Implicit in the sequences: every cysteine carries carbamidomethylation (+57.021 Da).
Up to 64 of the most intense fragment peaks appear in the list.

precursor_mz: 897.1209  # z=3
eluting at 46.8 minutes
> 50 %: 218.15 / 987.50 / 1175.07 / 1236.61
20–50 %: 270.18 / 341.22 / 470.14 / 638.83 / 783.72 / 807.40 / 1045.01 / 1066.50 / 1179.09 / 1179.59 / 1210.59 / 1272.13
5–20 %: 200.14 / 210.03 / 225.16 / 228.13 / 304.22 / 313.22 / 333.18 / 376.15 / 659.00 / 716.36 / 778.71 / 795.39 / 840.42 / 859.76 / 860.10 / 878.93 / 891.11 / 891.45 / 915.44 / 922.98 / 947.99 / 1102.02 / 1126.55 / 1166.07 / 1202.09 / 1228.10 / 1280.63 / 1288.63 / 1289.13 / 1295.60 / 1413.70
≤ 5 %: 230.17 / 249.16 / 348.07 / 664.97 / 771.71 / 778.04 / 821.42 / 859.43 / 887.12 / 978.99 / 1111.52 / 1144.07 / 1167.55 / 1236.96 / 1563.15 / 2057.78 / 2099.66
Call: LGVAPYN(+0.98)ESRPVELRPDFSLDDAK
Estimated probability: 99%
Modified residues: deamidation on N7 | Chemical formula: C119H185N31O40 | Error: +0.5 ppm | Cleavages seen: 13 of 23 | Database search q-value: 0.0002 | Taxon: Synechocystis sp.
Annotation:
y2-H2O 200.14
y2 218.15
internal GVA 228.13
b3 270.18
a4 313.22
y3 333.18
b4 341.22
internal PYN(+0.98) 376.15
y11++ 638.83
b7 716.36
y7 795.39
y21+++ 807.40
y22+++ 840.42
precursor-H2O+++ 891.11
precursor-NH3+++ 891.45
y16++ 922.98
b17++ 947.99
y17-NH3++ 978.99
y17++ 987.50
y18++ 1045.01
y19++ 1126.55
y20-H2O++ 1166.07
y20++ 1175.07
b21++ 1179.09
b21++ M+1 1179.59
y21++ 1210.59
b22-NH3++ 1228.10
b22++ 1236.61
b23++ 1272.13
y23++ 1288.63
y23++ M+1 1289.13
b13 1413.70

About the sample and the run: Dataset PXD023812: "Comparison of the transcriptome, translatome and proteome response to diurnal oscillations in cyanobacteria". In terms of species, the sample is from Synechocystis sp. PCC 6803 substr. GT-I. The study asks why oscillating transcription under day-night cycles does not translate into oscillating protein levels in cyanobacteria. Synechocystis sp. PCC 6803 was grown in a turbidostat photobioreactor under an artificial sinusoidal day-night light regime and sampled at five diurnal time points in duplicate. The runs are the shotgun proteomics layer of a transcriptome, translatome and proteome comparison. Experimental condition: strain: PCC 6803 substrain GT-I; material: cells; medium: BG-11; setting: turbidostat photobioreactor, artificial day-night light regime, 7% CO2. Proteins were digested with trypsin. Instrument: Q Exactive HF, HCD.